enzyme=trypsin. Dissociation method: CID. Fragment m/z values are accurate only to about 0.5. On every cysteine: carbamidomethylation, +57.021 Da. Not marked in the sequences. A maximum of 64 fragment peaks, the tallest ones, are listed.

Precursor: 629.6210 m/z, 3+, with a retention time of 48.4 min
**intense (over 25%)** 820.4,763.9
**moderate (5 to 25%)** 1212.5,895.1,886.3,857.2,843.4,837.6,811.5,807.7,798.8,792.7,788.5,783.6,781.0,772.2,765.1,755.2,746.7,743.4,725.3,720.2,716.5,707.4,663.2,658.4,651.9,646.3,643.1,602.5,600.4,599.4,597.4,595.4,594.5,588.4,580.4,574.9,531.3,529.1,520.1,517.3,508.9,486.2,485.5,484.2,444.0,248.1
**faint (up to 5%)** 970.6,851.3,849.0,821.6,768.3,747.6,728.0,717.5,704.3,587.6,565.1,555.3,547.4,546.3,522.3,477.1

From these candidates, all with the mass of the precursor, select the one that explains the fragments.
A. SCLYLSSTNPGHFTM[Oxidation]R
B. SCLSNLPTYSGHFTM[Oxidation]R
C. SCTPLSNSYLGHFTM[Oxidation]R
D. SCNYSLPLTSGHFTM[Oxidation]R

Chosen: B (SCLSNLPTYSGHFTM[Oxidation]R). b and y ions matched in the spectrum: 7 for A, 11 for B, 7 for C and 9 for D.

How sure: confident
Interpreted peaks: 707.4 -> y5, 851.3 -> y7, 1212.5 -> y10, 663.2 -> y11^2, 720.2 -> y12^2, 763.9 -> y13^2, 820.4 -> y14^2, 248.1 -> b2, 772.2 -> b7, 857.2 -> b15^2, 811.5 -> y14-H2O^2